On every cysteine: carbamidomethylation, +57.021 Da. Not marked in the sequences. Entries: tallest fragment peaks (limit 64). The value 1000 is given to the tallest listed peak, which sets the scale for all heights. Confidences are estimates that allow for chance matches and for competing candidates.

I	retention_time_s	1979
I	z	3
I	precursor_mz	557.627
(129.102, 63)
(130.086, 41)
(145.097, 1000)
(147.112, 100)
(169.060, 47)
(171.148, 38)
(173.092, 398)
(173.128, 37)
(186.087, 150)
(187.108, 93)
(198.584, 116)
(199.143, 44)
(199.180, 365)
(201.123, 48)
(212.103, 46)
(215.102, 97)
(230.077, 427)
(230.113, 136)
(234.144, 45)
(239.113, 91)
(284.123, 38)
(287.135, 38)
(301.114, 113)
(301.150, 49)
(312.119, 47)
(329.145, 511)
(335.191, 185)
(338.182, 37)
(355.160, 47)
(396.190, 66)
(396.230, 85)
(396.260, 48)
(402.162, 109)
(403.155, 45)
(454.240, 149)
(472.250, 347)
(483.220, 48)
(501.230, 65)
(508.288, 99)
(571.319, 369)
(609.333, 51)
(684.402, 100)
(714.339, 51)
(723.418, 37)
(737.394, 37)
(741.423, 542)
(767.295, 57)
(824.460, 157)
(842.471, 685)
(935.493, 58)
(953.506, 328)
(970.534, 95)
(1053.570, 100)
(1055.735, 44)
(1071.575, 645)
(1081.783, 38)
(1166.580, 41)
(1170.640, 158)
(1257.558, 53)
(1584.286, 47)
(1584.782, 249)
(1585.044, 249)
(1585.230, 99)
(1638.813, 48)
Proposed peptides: {"TANDVVTQTGIVHTSK": 0.99}
Elemental formula: C70H119N21O26; Calculated mass: 1669.8635 Da; Share of listed intensity explained: 78%; Taxon: Schistosoma mansoni; Precursor neutral mass: 1669.859 Da
Ions assigned:
* 129.102 = y1-18
* 130.086 = y1-17
* 145.097 = a2
* 147.112 = y1
* 171.148 = VV-28 internal
* 173.092 = b2
* 173.128 = VT-28 internal
* 186.087 = AN internal
* 187.108 = DV-28 internal
* 199.143 = VV internal
* 201.123 = VT internal
* 212.103 = TQ-18 internal
* 215.102 = DV internal
* 230.077 = ND internal
* 230.113 = TQ internal
* 234.144 = y2
* 239.113 = HT internal
* 287.135 = b3
* 301.114 = AND internal
* 329.145 = NDV internal
* 335.191 = y3
* 338.182 = VHT internal
* 402.162 = b4
* 454.240 = y4-18
* 472.250 = y4
* 483.220 = b5-18
* 501.230 = b5
* 571.319 = y5
* 684.402 = y6
* 723.418 = y7-18
* 741.423 = y7
* 824.460 = y8-18
* 842.471 = y8
* 953.506 = y9-17
* 970.534 = y9
* 1053.570 = y10-18
* 1071.575 = y10
* 1170.640 = y11

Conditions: The analysed material came from Schistosoma mansoni. Proteins were cut into peptides with trypsin. Tandem mass spectra were obtained on Q Exactive HF.